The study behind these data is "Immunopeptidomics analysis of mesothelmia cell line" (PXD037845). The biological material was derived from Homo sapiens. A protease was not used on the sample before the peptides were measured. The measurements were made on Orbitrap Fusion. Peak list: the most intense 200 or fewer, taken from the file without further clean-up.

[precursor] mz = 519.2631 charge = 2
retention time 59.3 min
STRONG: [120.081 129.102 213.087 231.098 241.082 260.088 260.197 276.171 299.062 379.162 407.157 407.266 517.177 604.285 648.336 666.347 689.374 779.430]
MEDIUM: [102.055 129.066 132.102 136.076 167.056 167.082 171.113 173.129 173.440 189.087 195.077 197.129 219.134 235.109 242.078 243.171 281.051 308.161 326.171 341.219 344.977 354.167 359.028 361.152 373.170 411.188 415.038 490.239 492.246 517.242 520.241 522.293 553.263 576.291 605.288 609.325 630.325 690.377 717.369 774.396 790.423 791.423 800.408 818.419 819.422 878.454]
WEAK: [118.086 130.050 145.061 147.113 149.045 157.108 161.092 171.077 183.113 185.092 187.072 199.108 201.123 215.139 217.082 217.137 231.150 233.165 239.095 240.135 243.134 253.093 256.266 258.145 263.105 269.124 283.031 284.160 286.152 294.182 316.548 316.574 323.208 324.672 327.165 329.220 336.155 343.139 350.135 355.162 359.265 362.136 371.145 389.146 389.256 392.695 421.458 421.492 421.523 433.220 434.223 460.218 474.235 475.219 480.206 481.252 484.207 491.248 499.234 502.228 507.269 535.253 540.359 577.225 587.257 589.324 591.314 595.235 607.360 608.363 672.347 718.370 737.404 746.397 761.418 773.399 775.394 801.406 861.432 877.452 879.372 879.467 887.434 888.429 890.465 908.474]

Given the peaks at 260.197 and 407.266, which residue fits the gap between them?
gap=147.069; residue=phenylalanine (F); residue mass=147.068

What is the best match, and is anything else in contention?
EEIGSDFKI, 0.99

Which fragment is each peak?
666.347 is y6, 231.098 is a2, 260.197 is y2, 241.082 is b2-18, 779.430 is y7, 260.088 is int. GSD, 407.266 is y3, 120.081 is F immonium, 648.336 is y6-18, 407.157 is int. GSDF, 132.102 is y1, 609.325 is y5, 242.078 is int. GSD-18, 102.055 is a1, 373.170 is int. IGSD, 354.167 is b3-18, 522.293 is y4, 243.171 is y2-17, 411.188 is b4-18, 761.418 is y7-18, 908.474 is y8, 350.135 is int. SDF, 258.145 is int. IGS, 240.135 is int. IGS-18, 591.314 is y5-18, 890.465 is y8-18, 324.672 is y6-18^2, 389.256 is y3-18

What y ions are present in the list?
y1, y2, y3, y4, y5, y6, y7 and y8.

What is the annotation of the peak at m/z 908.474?
The ion y8 accounts for m/z 908.474: the last 8 residues (EIGSDFKI), charge 1+.

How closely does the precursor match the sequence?
A theoretical m/z of 519.2611 puts the error at +3.8 ppm.

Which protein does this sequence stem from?
Coxsackievirus and adenovirus receptor (CXADR, P78310), residues 152 to 160.